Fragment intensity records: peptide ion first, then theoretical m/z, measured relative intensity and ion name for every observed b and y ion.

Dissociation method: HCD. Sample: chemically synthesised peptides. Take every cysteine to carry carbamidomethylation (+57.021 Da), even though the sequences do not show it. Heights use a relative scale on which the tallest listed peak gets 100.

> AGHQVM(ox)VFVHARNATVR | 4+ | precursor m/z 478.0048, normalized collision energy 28
peak(129.066, 5) (b2);
peak(175.119, 7) (y1);
peak(266.125, 11) (b3);
peak(308.842, 11) (y8+++);
peak(320.647, 16) (b6++);
peak(341.865, 6) (y9+++);
peak(358.712, 1) (y6++);
peak(370.181, 7) (b7++);
peak(390.888, 11) (y10+++);
peak(394.183, 9) (b4);
peak(394.230, 14) (y7++);
peak(443.716, 5) (b8++);
peak(446.272, 2) (y4);
peak(462.760, 74) (y8++);
peak(472.922, 6) (y12+++);
peak(493.252, 15) (b5);
peak(505.945, 6) (y13+++);
peak(512.294, 79) (y9++);
peak(548.631, 4) (y14+++);
peak(560.315, 7) (y5);
peak(561.779, 3) (b10++);
peak(585.828, 100) (y10++);
peak(594.318, 3) (y15+++);
peak(613.325, 6) (y16+++);
peak(635.362, 61) (y11++);
peak(640.287, 18) (b6);
peak(675.348, 2) (b12++);
peak(708.880, 7) (y12++);
peak(716.416, 2) (y6);
peak(739.356, 15) (b7);
peak(822.444, 2) (y14++);
peak(886.424, 4) (b8);
peak(1122.551, 1) (b10)

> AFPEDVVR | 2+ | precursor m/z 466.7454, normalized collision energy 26
peak(175.119, 2) (y1);
peak(219.113, 6) (b2);
peak(357.693, 100) (y6++);
peak(373.256, 2) (y3);
peak(431.227, 2) (y7++);
peak(488.283, 10) (y4);
peak(617.325, 9) (y5);
peak(714.378, 48) (y6)

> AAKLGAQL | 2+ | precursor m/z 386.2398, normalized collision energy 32
peak(132.102, 100) (y1);
peak(143.081, 36) (b2);
peak(221.145, 2) (b5++);
peak(256.663, 7) (b6++);
peak(260.160, 9) (y2);
peak(271.176, 16) (b3);
peak(384.261, 33) (b4);
peak(388.219, 3) (y4);
peak(441.282, 45) (b5);
peak(501.303, 5) (y5);
peak(512.319, 81) (b6);
peak(629.398, 47) (y6);
peak(640.378, 19) (b7);
peak(700.435, 16) (y7)

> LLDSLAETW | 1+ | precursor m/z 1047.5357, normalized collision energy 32
peak(205.097, 31) (y1);
peak(227.175, 52) (b2);
peak(306.145, 58) (y2);
peak(342.202, 67) (b3);
peak(429.234, 100) (b4);
peak(542.318, 31) (b5);
peak(613.356, 19) (b6);
peak(742.398, 22) (b7)

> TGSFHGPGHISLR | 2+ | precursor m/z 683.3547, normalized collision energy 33
peak(159.076, 4) (b2);
peak(175.119, 17) (y1);
peak(246.108, 9) (b3);
peak(288.203, 3) (y2);
peak(375.235, 12) (y3);
peak(418.741, 7) (y8++);
peak(487.270, 46) (y9++);
peak(488.319, 8) (y4);
peak(530.236, 19) (b5);
peak(560.804, 7) (y10++);
peak(587.257, 13) (b6);
peak(604.320, 5) (y11++);
peak(625.378, 5) (y5);
peak(632.831, 6) (y12++);
peak(682.399, 4) (y6);
peak(779.452, 45) (y7);
peak(836.474, 100) (y8);
peak(878.390, 8) (b9);
peak(973.533, 20) (y9);
peak(991.474, 3) (b10);
peak(1120.601, 1) (y10);
peak(1191.591, 2) (b12)

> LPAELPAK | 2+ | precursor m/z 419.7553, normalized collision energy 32
peak(147.113, 21) (y1);
peak(211.144, 6) (b2);
peak(218.150, 5) (y2);
peak(282.181, 3) (b3);
peak(315.203, 71) (y3);
peak(363.213, 100) (y7++);
peak(411.224, 25) (b4);
peak(428.287, 18) (y4);
peak(524.308, 1) (b5);
peak(557.329, 20) (y5);
peak(628.366, 62) (y6);
peak(725.419, 34) (y7)

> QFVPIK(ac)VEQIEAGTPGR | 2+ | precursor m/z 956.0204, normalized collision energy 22
peak(276.134, 18) (b2);
peak(329.193, 23) (y3);
peak(375.203, 38) (b3);
peak(430.241, 2) (y4);
peak(487.262, 6) (y5);
peak(558.299, 6) (y6);
peak(687.342, 6) (y7);
peak(755.445, 2) (b6);
peak(768.923, 100) (y14++);
peak(800.426, 6) (y8);
peak(818.457, 21) (y15++);
peak(854.513, 5) (b7);
peak(928.485, 5) (y9);
peak(1057.527, 17) (y10);
peak(1156.596, 12) (y11);
peak(1224.699, 2) (b10);
peak(1326.701, 11) (y12);
peak(1536.838, 61) (y14);
peak(1582.848, 5) (b14);
peak(1635.906, 4) (y15)

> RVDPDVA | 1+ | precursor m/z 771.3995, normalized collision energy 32
peak(256.177, 2) (b2);
peak(371.204, 100) (b3);
peak(401.203, 2) (y4);
peak(583.283, 26) (b5);
peak(682.352, 3) (b6)

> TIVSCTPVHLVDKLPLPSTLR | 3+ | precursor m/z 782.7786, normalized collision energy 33
peak(175.119, 10) (y1);
peak(215.139, 66) (b2);
peak(287.171, 3) (y5++);
peak(288.203, 2) (y2);
peak(314.207, 8) (b3);
peak(392.240, 2) (y7++);
peak(476.283, 2) (y4);
peak(573.336, 30) (y5);
peak(686.420, 4) (y6);
peak(744.948, 12) (y13++);
peak(783.472, 100) (y7);
peak(843.009, 21) (y15++);
peak(893.533, 7) (y16++);
peak(896.556, 14) (y8);
peak(973.548, 7) (y17++);
peak(1017.064, 30) (y18++);
peak(1024.651, 19) (y9);
peak(1066.598, 32) (y19++);
peak(1139.678, 16) (y10);
peak(1238.747, 20) (y11);
peak(1322.677, 2) (b12);
peak(1351.831, 13) (y12);
peak(1450.772, 2) (b13);
peak(1488.890, 6) (y13);
peak(1587.958, 2) (y14);
peak(1685.011, 3) (y15)

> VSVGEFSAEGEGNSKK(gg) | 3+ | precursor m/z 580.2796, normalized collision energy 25
peak(131.081, 1) (y1++);
peak(187.108, 48) (b2);
peak(261.156, 19) (y1);
peak(286.176, 2) (b3);
peak(295.666, 4) (y4++);
peak(324.177, 7) (y5++);
peak(343.198, 4) (b4);
peak(388.698, 5) (y6++);
peak(389.251, 7) (y2);
peak(417.209, 16) (y7++);
peak(472.240, 9) (b5);
peak(476.283, 16) (y3);
peak(481.731, 8) (y8++);
peak(517.249, 8) (y9++);
peak(560.765, 13) (y10++);
peak(590.326, 19) (y4);
peak(619.309, 6) (b6);
peak(634.299, 32) (y11++);
peak(647.347, 74) (y5);
peak(698.821, 20) (y12++);
peak(706.341, 4) (b7);
peak(727.331, 92) (y13++);
peak(739.842, 1) (b15++);
peak(776.390, 18) (y6);
peak(776.866, 100) (y14++);
peak(777.378, 72) (b8);
peak(820.382, 79) (y15++);
peak(833.411, 61) (y7);
peak(906.420, 6) (b9);
peak(962.454, 21) (y8);
peak(963.442, 13) (b10);
peak(1033.491, 11) (y9);
peak(1120.523, 12) (y10);
peak(1267.591, 4) (y11);
peak(1453.655, 1) (y13)

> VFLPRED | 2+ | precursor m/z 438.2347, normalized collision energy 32
peak(247.144, 38) (b2);
peak(315.166, 2) (y5++);
peak(419.188, 5) (y3);
peak(516.241, 100) (y4);
peak(629.325, 89) (y5);
peak(776.394, 52) (y6)

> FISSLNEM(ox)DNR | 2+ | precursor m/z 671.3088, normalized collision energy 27
peak(175.119, 3) (y1);
peak(261.160, 47) (b2);
peak(289.162, 14) (y2);
peak(348.192, 12) (b3);
peak(397.659, 1) (y6++);
peak(404.189, 4) (y3);
peak(435.224, 5) (b4);
peak(454.201, 5) (y7++);
peak(497.717, 2) (y8++);
peak(541.233, 12) (y9++);
peak(548.308, 2) (b5);
peak(551.224, 9) (y4);
peak(597.775, 4) (y10++);
peak(680.267, 12) (y5);
peak(794.310, 38) (y6);
peak(907.394, 12) (y7);
peak(994.426, 20) (y8);
peak(1081.458, 100) (y9);
peak(1194.542, 2) (y10)

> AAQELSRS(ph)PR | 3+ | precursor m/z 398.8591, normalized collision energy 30
peak(143.081, 23) (b2);
peak(175.119, 12) (y1);
peak(272.172, 100) (y2);
peak(298.139, 2) (y4++);
peak(341.655, 8) (y5++);
peak(398.197, 7) (y6++);
peak(462.719, 9) (y7++);
peak(513.267, 48) (b5);
peak(526.748, 7) (y8++);
peak(562.266, 6) (y9++);
peak(682.303, 4) (y5);
peak(924.430, 2) (y7)

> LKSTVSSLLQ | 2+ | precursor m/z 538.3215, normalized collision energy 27
peak(147.076, 100) (y1);
peak(242.186, 6) (b2);
peak(260.160, 38) (y2);
peak(329.218, 1) (b3);
peak(373.245, 4) (y3);
peak(408.745, 3) (b8++);
peak(430.266, 1) (b4);
peak(460.277, 3) (y4);
peak(465.287, 2) (b9++);
peak(529.334, 15) (b5);
peak(547.309, 8) (y5);
peak(616.366, 5) (b6);
peak(646.377, 1) (y6);
peak(703.398, 7) (b7);
peak(816.483, 44) (b8);
peak(834.457, 2) (y8);
peak(929.567, 67) (b9);
peak(962.552, 2) (y9)